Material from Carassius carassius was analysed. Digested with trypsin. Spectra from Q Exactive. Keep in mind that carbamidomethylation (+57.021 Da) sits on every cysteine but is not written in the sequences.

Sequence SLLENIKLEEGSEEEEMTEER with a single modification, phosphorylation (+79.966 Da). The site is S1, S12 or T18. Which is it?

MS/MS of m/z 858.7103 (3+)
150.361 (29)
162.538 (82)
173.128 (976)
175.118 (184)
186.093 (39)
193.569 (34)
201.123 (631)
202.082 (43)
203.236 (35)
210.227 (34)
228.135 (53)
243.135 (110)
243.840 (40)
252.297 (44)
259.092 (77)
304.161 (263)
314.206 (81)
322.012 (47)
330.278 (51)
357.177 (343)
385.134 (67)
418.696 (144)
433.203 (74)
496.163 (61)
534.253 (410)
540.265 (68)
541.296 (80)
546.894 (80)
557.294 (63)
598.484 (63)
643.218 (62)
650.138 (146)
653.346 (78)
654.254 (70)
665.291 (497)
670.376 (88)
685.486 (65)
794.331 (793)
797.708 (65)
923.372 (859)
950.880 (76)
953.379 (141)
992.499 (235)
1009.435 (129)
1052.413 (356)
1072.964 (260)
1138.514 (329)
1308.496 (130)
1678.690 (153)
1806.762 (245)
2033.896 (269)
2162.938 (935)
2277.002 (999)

Placement on S12 fits y5 at 665.291, y6 at 794.331 and y7 at 923.372; placement on T18 does not. Looking at b2 at 201.123, b3 at 314.206 and b6 at 670.376, the match is with S12, not with S1. The modification sits at S12, so the peptide is SLLENIKLEEGS(+79.97)EEEEMTEER.

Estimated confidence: firm
Peak labels: 175.118 y1; 304.161 y2; 433.203 y3; 534.253 y4; 665.291 y5; 794.331 y6; 923.372 y7; 1052.413 y8; 201.123 b2; 314.206 b3; 557.294 b5; 670.376 b6; 654.254 y11-H3PO4++; 1678.690 y14-H3PO4; 1806.762 y15-H3PO4; 2033.896 y17-H3PO4; 2162.938 y18-H3PO4; 1138.514 y19-H3PO4++; 540.265 b5-NH3; 653.346 b6-NH3; 173.128 a2; 228.135 int. NI; 243.135 int. LE; 259.092 int. EE; 357.177 int. LEN